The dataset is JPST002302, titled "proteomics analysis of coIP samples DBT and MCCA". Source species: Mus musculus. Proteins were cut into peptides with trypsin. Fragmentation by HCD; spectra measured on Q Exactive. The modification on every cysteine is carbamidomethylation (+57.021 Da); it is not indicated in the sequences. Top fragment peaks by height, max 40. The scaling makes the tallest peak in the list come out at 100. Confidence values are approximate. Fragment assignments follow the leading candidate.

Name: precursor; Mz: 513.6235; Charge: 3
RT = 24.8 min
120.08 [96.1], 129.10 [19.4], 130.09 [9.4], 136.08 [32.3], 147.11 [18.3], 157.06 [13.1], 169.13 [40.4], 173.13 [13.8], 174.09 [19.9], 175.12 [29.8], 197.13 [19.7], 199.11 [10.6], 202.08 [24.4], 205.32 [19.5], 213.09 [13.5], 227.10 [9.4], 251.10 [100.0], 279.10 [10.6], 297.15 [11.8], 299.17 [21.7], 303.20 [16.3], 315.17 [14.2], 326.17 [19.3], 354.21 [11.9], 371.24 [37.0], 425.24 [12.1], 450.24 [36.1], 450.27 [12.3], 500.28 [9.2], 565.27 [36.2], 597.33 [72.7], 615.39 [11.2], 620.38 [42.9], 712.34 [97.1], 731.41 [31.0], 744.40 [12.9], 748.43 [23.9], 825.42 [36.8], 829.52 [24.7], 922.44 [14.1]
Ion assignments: 120.08 [immonium F], 175.12 [y1], 227.10 [b4-NH3^2], 299.17 [y5^2], 326.17 [internal PDI], 354.21 [y3-NH3], 371.24 [y3], 425.24 [internal PDIV], 500.28 [y4], 597.33 [y5], 744.40 [y6]
Peptide matches: {"Q(deam)KPDIVLFPEPVR": 0.75}
Measured neutral mass: 1537.849 Da